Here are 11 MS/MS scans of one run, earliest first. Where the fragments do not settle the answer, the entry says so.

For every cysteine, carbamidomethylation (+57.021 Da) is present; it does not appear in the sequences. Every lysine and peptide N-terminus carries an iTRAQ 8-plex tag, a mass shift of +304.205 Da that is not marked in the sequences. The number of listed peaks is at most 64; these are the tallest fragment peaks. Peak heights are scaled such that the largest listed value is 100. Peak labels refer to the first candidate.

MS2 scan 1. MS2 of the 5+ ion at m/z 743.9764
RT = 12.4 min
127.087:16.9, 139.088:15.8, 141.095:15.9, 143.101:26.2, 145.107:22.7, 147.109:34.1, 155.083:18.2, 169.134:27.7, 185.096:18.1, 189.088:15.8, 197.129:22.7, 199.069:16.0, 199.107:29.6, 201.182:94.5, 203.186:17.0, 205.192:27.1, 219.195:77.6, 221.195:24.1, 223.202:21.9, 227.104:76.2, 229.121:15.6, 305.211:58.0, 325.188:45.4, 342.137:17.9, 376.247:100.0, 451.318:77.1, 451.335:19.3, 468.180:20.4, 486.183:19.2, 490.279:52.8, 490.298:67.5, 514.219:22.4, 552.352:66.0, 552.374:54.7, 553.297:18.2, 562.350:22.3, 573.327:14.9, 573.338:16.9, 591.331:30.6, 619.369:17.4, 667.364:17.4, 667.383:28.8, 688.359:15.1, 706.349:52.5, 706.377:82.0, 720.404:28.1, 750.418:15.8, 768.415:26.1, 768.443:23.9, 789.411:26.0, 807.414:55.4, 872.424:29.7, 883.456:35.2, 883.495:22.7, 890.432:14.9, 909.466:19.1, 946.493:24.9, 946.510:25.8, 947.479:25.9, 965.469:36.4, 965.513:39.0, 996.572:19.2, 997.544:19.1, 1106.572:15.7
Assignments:
451.318,y1
552.374,y2
667.383,y3
768.443,y4
883.456,y5
376.247,b1
490.298,b2
591.331,b3
706.377,b4
807.414,b5
965.469,b7
750.418,y4-H2O
573.327,b3-H2O
688.359,b4-H2O
789.411,b5-H2O
947.479,b7-H2O
325.188,internal-PVQ
486.183,internal-PEN(+0.98)GS
553.297,internal-PVQID
619.369,internal-GEK
946.510,internal-PETGEK
305.211,whole tag
Matches:
  ANTDTTGPEN(+0.98)GSPETGEKPVQIDTDTK	favoured
  ANTDTTGPENGSPETGEKPVQIDTDTK via the M+1 peak	outside chance
A deamidated peptide is hard to tell from a heavier isotope of the unmodified one.
Neutral mass: 3714.846 Da

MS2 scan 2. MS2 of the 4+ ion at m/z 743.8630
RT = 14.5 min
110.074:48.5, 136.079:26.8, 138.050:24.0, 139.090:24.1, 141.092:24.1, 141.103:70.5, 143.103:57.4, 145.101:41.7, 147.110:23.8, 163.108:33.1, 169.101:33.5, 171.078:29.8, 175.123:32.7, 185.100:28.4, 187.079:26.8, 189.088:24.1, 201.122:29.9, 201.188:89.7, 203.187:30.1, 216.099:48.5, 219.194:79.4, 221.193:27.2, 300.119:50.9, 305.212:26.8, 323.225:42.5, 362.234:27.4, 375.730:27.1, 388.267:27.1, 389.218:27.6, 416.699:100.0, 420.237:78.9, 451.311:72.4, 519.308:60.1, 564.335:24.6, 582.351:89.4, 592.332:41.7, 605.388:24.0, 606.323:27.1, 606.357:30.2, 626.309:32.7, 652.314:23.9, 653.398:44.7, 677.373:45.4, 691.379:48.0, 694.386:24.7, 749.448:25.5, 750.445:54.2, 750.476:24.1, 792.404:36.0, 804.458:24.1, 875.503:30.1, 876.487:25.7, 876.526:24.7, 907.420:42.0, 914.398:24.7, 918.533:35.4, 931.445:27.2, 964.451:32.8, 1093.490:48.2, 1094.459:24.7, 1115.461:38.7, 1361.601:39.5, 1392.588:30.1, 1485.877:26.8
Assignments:
451.311,y1
582.351,y2
653.398,y3
750.445,y4
375.730,y4^2
918.533,y6
420.237,b1
519.308,b2
677.373,b4
792.404,b5
907.420,b6
964.451,b7
1093.490,b8
804.458,y5-NH3
1392.588,b11-H2O
305.212,whole tag
Matches:
  DVSAN(+0.98)DGESETVAATSQSPAPAMK	secure
Modified residues: deamidation on N5
Neutral mass: 2971.423 Da

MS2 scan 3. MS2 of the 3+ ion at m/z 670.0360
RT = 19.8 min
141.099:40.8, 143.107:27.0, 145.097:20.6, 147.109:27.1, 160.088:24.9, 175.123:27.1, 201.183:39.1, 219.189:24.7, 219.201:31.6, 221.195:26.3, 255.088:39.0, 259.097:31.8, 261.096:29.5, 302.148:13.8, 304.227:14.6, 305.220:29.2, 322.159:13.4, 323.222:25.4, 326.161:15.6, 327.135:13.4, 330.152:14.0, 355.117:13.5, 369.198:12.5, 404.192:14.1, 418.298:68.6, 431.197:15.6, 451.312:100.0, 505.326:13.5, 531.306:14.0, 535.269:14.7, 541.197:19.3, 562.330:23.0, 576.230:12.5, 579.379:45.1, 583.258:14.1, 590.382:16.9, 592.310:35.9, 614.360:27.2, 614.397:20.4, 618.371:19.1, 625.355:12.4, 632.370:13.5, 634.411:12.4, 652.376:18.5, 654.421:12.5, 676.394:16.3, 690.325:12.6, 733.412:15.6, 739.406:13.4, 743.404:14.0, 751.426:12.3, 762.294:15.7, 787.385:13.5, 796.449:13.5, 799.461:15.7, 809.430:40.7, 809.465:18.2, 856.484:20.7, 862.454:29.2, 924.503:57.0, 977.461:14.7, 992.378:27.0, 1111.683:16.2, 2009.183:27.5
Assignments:
451.312,y1
579.379,y2
856.484,y4
418.298,b1
505.326,b2
796.449,b5
924.503,b6
Matches:
  ISFSGQVQNYQK via the M+1 peak	secure
Modified residues: only the fixed ones
Neutral mass: 2007.086 Da (M+1 peak)

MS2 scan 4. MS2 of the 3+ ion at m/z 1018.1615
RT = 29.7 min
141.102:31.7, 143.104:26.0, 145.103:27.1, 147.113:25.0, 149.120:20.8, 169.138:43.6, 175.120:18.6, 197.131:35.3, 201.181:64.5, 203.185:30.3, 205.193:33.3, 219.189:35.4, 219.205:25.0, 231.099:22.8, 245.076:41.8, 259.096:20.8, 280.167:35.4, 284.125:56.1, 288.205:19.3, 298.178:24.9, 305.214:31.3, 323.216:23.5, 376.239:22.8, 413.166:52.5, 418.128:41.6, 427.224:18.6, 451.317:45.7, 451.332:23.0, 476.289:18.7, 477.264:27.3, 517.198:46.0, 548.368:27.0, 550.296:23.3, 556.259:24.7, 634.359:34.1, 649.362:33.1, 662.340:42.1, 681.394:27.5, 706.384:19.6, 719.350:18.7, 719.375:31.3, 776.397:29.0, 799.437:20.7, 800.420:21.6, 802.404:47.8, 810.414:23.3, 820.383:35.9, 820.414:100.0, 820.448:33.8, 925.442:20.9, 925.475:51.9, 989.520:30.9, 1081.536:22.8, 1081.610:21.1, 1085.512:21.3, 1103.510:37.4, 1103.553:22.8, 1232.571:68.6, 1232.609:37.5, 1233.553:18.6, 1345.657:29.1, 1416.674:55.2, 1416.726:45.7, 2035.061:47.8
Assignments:
451.317,y1
925.475,y5
719.375,b4
820.414,b5
1103.553,b8
1232.571,b9
1345.657,b10
1416.726,b11
810.414,y12-NH3^2
802.404,b5-H2O
1085.512,b8-H2O
634.359,a3
284.125,internal-PAD
413.166,internal-PADE
556.259,internal-PVTEE
305.214,whole tag
Matches:
  GNWGTPADEIAPVTEEGVN(+0.98)ETEK	favoured
Neutral mass: 3051.463 Da

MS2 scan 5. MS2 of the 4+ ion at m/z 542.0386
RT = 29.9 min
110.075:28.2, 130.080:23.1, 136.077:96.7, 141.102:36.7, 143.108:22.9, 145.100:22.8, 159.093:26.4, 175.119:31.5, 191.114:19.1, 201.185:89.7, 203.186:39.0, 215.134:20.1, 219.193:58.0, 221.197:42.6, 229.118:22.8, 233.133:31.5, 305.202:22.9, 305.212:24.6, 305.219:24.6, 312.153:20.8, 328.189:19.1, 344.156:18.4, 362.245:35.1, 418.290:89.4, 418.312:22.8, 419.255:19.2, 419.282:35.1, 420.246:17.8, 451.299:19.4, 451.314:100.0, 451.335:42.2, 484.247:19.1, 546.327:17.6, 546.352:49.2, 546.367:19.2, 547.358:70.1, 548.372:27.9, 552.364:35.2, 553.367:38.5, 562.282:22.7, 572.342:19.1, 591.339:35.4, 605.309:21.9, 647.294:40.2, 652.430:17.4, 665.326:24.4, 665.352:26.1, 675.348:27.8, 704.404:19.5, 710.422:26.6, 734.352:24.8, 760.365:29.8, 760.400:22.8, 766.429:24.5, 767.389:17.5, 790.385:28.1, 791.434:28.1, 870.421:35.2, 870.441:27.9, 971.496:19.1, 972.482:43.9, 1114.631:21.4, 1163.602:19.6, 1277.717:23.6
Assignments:
175.119,y1
562.282,y4
675.348,y5
790.385,y6
419.255,b1
605.309,b3
870.441,b5
484.247,b6^2
1163.602,b8
1277.717,y11-H2O
159.093,Imm-W
305.212,whole tag
Matches:
  NAN(+0.98)HQPPVLVDLSWNR	uncertain
  N(+0.98)ANHQPPVLVDLSWNR	outside chance
The peaks do not settle the modification site.
Neutral mass: 2164.125 Da

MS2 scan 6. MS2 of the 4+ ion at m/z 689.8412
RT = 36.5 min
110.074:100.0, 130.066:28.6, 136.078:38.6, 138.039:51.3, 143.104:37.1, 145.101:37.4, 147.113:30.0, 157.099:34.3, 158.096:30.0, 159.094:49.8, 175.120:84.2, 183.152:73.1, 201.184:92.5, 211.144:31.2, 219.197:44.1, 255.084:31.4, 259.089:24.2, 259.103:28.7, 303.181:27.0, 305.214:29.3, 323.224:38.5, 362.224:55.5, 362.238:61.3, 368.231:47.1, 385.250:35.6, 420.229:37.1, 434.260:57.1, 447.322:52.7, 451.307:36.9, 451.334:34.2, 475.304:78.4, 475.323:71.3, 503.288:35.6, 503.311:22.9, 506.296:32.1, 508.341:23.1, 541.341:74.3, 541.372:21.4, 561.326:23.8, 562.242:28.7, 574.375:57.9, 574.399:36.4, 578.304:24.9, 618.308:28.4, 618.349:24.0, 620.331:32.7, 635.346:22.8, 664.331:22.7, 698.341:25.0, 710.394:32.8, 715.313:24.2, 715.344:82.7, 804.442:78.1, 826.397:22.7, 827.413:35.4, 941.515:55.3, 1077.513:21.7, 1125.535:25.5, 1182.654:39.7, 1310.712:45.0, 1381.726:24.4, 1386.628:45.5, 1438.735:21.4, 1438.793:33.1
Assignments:
175.120,y1
303.181,y2
715.344,y6
434.260,b1
620.331,b2
804.442,b4
941.515,b5
1182.654,b7
1310.712,b9
1381.726,b10
1438.793,b11
618.349,b8-H2O^2
110.074,Imm-H
159.094,Imm-W
305.214,whole tag
Matches:
  EWIAHLQAGAGIVADSDPADEQR via the M+3 peak	probable
  EWIAHLQ(+0.98)AGAGIVADSDPADEQR via the M+2 peak	outside chance
A deamidated peptide is hard to tell from a heavier isotope of the unmodified one.
Modified residues: only the fixed ones
Neutral mass: 2755.336 Da (M+3 peak)

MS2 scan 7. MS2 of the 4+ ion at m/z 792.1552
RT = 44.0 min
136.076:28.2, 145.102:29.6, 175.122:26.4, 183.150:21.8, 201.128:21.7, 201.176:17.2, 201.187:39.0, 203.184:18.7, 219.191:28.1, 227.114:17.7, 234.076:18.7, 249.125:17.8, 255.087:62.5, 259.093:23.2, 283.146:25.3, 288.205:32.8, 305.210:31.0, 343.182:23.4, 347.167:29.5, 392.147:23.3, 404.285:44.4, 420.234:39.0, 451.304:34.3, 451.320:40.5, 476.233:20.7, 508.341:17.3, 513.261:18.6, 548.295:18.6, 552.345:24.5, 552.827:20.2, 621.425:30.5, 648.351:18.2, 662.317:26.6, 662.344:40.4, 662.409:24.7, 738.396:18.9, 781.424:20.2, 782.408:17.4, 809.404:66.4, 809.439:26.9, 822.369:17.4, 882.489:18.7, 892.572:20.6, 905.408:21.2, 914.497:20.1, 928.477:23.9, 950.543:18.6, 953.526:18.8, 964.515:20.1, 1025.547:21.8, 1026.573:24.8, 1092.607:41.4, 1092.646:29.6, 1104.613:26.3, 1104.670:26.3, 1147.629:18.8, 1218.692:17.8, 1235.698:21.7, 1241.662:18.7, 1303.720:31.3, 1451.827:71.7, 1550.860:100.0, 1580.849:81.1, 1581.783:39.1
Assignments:
451.320,y1
621.425,y3
892.572,y6
1104.670,y8
552.827,y8^2
420.234,b1
548.295,b2
662.344,b3
809.404,b4
136.076,Imm-Y
305.210,whole tag
Matches:
  DQNFPPGSTVFYEQFPN(+0.98)GTLGLK	probable
Modified residues: deamidation on N17
Neutral mass: 3164.592 Da

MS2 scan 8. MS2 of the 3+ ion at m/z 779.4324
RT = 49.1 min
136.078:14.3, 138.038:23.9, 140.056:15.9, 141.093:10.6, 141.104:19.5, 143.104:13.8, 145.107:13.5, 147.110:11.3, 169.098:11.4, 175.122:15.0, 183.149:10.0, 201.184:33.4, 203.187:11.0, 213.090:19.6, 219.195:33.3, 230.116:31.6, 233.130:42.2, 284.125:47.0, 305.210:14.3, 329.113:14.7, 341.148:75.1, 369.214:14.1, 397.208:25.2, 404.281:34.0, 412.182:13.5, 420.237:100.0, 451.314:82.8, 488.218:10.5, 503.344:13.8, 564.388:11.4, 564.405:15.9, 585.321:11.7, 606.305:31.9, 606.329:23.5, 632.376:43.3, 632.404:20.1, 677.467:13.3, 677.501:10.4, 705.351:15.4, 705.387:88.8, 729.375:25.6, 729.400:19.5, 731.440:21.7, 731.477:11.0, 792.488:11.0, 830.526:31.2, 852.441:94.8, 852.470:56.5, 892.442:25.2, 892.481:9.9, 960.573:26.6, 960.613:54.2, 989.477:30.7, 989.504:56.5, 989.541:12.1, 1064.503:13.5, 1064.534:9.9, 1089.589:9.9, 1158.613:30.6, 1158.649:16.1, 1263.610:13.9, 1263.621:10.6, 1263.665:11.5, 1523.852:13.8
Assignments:
451.314,y1
564.405,y2
960.613,y6
420.237,b1
606.329,b2
705.387,b3
852.470,b4
1064.534,b6
1263.621,b8
284.125,internal-PAD
341.148,internal-PDQ
397.208,internal-LPAD
412.182,internal-PDQA
305.210,whole tag
Matches:
  N(+0.98)WVFPDQALPADLIK	secure
Modified residues: deamidation on N1
Neutral mass: 2335.275 Da

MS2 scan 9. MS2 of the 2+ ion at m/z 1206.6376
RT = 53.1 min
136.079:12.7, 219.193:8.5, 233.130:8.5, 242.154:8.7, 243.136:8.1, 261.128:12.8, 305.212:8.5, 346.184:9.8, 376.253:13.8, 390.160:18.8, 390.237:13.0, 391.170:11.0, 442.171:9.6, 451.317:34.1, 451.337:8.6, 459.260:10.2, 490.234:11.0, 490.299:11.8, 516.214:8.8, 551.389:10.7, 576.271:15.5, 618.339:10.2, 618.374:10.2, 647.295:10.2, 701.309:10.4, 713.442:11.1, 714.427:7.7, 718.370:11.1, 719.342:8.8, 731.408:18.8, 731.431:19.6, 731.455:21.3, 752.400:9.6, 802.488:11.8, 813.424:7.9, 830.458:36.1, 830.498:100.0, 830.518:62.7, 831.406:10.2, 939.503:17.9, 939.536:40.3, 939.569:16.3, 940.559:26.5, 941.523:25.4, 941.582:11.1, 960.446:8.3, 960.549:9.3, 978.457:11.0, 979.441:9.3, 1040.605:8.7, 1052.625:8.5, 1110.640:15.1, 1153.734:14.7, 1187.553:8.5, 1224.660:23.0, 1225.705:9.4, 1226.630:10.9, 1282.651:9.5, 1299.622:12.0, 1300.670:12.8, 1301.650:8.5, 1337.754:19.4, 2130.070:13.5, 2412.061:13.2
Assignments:
647.295,y6
831.406,y8
376.253,b1
490.299,b2
618.339,b3
731.431,b4
830.498,b5
1153.734,b8
243.136,y2-NH3
701.309,y7-NH3
813.424,y8-H2O
305.212,whole tag
Matches:
  ANQLVPLLNDAGAIANN(+0.98)SAQL	outside chance
  ANQLVPLLNDAGAIAN(+0.98)NSAQL	outside chance
Neutral mass: 2411.261 Da

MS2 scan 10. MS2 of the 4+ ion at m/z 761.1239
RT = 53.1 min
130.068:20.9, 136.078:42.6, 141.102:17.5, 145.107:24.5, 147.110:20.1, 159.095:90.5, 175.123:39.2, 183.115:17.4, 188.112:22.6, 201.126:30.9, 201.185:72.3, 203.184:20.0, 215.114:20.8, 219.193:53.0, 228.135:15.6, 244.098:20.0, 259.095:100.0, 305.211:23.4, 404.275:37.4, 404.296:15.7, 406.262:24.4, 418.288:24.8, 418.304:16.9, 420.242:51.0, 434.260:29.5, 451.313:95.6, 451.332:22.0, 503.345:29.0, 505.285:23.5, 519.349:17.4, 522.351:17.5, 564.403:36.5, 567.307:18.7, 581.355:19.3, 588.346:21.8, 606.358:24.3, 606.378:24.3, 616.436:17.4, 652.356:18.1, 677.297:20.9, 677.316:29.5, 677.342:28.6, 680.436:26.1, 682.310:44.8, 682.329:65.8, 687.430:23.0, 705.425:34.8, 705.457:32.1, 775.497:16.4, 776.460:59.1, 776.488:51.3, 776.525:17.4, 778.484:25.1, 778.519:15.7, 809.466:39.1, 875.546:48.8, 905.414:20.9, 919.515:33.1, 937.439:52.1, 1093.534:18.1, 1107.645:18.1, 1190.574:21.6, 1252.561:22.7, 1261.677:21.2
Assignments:
677.316,y6
1093.534,y10
1190.574,y11
420.242,b1
567.307,b2
682.329,b3
937.439,b6
1252.561,b8
305.211,whole tag
Matches:
  DFDPTGWELALVTTPSTDISSVNDR via the M+1 peak	probable
Modified residues: only the fixed ones
Neutral mass: 3040.466 Da (M+1 peak)

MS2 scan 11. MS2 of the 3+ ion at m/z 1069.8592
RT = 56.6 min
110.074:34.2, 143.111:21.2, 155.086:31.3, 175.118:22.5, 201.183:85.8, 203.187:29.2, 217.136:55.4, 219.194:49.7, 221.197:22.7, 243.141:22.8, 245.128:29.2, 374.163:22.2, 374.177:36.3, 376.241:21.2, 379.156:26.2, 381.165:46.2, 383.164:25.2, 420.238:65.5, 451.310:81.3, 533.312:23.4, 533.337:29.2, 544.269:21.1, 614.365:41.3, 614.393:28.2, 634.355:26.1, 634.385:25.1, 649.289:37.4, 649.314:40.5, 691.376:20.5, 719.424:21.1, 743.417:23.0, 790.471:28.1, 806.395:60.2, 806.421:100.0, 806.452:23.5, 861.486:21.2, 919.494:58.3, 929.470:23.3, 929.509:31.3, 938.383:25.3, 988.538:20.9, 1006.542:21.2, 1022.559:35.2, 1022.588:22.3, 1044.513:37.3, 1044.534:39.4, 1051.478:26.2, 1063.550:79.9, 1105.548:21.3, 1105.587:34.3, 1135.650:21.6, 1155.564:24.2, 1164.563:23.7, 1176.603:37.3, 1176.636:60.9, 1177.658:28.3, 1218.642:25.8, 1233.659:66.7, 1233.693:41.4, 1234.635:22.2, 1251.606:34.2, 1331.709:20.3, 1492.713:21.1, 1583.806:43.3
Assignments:
175.118,y1
649.314,y6
938.383,y9
1051.478,y10
1164.563,y11
1251.606,y12
1492.713,y15
719.424,b4
790.471,b5
861.486,b6
1105.587,b8
1218.642,b9
1583.806,b12
374.163,y7-NH3^2
1063.550,precursor-H2O^3
Matches:
  AETIAAEDILHDMGAISIISSDSQAMGR via the M+1 peak	probable
Modified residues: only the fixed ones
Neutral mass: 3206.556 Da (M+1 peak)

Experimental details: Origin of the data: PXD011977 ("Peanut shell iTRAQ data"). The sample comes from Arachis hypogaea. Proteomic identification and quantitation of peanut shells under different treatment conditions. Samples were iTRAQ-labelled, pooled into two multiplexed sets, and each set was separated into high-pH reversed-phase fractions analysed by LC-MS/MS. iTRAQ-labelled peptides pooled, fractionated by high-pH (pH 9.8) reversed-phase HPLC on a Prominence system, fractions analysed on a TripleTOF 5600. Experimental condition: run type: fraction series; material: shell; extract: high-pH reversed-phase peptide fraction; itraq channels: mixed treatment conditions. Proteins were digested with trypsin. The instrument used was TripleTOF 5600.